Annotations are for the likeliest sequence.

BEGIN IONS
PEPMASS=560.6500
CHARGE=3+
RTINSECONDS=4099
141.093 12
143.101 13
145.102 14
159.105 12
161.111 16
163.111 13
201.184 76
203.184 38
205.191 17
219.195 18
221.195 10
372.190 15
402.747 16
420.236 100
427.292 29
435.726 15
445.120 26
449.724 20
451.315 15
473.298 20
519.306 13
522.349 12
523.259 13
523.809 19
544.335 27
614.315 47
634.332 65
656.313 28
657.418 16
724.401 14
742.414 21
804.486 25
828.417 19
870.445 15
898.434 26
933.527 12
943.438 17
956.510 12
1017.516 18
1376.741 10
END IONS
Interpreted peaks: nothing assigned
Best candidate: none found
Neutral mass: 1678.928 Da

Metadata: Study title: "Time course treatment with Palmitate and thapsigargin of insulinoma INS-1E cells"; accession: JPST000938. Organism: Rattus rattus. Enzymatic digestion was performed using trypsin. Instrument and fragmentation method: LTQ Orbitrap Velos, HCD.